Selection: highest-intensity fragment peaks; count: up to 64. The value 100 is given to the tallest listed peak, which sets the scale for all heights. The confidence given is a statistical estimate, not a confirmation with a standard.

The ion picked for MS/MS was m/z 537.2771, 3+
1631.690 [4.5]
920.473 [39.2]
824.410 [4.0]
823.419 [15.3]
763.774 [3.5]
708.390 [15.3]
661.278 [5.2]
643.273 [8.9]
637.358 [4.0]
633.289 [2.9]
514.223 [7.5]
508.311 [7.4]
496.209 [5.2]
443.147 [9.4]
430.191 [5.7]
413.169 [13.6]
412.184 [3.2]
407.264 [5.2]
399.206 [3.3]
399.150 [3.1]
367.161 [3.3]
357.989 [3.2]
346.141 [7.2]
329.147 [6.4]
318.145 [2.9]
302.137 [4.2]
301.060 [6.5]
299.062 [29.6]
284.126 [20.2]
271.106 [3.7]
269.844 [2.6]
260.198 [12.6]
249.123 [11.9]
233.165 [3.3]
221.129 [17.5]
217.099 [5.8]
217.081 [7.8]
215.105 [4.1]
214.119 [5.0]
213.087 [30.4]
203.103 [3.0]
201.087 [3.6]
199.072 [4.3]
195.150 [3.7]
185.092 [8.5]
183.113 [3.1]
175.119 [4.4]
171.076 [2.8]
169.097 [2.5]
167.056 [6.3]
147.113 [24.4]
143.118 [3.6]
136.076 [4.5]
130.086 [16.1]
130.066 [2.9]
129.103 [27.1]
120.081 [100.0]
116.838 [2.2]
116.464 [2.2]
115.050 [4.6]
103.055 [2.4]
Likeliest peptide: GGVDTFLPDAETFIK (99%)
Share of listed intensity explained: 71%; Bonds covered: 12 of 14
Labelled peaks:
1631.690 [4.5] "n/a"
920.473 [39.2] "y8"
824.410 [4.0] "n/a"
823.419 [15.3] "y7"
763.774 [3.5] "n/a"
708.390 [15.3] "y6"
661.278 [5.2] "n/a"
643.273 [8.9] "n/a"
637.358 [4.0] "y5"
633.289 [2.9] "n/a"
514.223 [7.5] "n/a"
508.311 [7.4] "y4"
496.209 [5.2] "n/a"
443.147 [9.4] "n/a"
430.191 [5.7] "b5"
413.169 [13.6] "int(PDAE)"
412.184 [3.2] "b5-H2O"
407.264 [5.2] "y3"
399.206 [3.3] "n/a"
399.150 [3.1] "n/a"
367.161 [3.3] "n/a"
357.989 [3.2] "n/a"
346.141 [7.2] "n/a"
329.147 [6.4] "b4"
318.145 [2.9] "n/a"
302.137 [4.2] "int(AET)"
301.060 [6.5] "n/a"
299.062 [29.6] "n/a"
284.126 [20.2] "int(PDA)"
271.106 [3.7] "n/a"
269.844 [2.6] "n/a"
260.198 [12.6] "y2"
249.123 [11.9] "int(TF)"
233.165 [3.3] "n/a"
221.129 [17.5] "int(TF-CO)"
217.099 [5.8] "n/a"
217.081 [7.8] "int(DT)"
215.105 [4.1] "int(VD)"
214.119 [5.0] "b3"
213.087 [30.4] "int(PD)"
203.103 [3.0] "n/a"
201.087 [3.6] "int(AE)"
199.072 [4.3] "int(DT-H2O)"
195.150 [3.7] "n/a"
185.092 [8.5] "int(PD-CO)"
183.113 [3.1] "n/a"
175.119 [4.4] "n/a"
171.076 [2.8] "n/a"
169.097 [2.5] "n/a"
167.056 [6.3] "n/a"
147.113 [24.4] "y1"
143.118 [3.6] "n/a"
136.076 [4.5] "n/a"
130.086 [16.1] "y1-NH3"
130.066 [2.9] "n/a"
129.103 [27.1] "y1-H2O"
120.081 [100.0] "imm F"
116.838 [2.2] "n/a"
116.464 [2.2] "n/a"
115.050 [4.6] "b2"
103.055 [2.4] "n/a"

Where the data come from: Sample details: material: cell pellet. The proteins had been digested by trypsin. The spectra were recorded on Q Exactive.